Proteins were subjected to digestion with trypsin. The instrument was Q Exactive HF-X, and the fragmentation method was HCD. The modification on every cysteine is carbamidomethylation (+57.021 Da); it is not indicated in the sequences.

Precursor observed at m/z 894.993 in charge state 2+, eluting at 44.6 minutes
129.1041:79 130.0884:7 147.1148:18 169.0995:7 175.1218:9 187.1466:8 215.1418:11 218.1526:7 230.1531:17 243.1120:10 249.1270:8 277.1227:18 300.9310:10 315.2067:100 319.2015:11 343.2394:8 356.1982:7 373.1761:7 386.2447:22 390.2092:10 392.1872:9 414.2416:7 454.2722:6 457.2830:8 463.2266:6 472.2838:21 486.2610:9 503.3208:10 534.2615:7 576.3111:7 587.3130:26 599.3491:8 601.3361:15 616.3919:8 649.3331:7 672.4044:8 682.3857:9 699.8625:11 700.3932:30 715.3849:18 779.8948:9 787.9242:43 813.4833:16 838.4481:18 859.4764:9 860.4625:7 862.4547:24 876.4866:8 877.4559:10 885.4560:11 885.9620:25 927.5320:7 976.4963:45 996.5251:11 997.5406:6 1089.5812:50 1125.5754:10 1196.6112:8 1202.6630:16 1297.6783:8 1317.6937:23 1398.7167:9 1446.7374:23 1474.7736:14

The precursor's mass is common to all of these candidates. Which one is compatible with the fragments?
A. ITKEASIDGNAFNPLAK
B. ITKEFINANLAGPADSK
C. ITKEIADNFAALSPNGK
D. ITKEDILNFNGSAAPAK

The answer is ITKEDILNFNGSAAPAK, option D. Tally of matched b and y ions: 9 for A, 8 for B, 9 for C and 23 for D.

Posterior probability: 0.99
Peak annotations:
ion	m/z
y3	315.2067
y1-H2O	129.1041
y11	1089.5812
y10	976.4963
y15 2+	787.9242
b6	700.3932
b5	587.3130
y9	862.4547
y14	1446.7374
y13	1317.6937
y4	386.2447
b4	472.2838
y1	147.1148
y16 2+	838.4481
y8	715.3849
internal-TK	230.1531
b7	813.4833
y12	1202.6630
y7	601.3361
b14	1474.7736
b2	215.1418
internal-KEDI	486.2610
b6-H2O	682.3857
b3	343.2394
y5	457.2830
a6	672.4044
a2	187.1466
internal-KED	373.1761
y2	218.1526
b8	927.5320
y1-NH3	130.0884
internal-AP	169.0995
b4-H2O	454.2722
Probably mixed in: EFITTAEHQDLLTNR, charge 2, m/z 894.46; its peaks: y1 175.1218, b2 277.1227, b3 390.2092, y7 859.4764, y9 1125.5754, y10 1196.6112, b12 1398.7167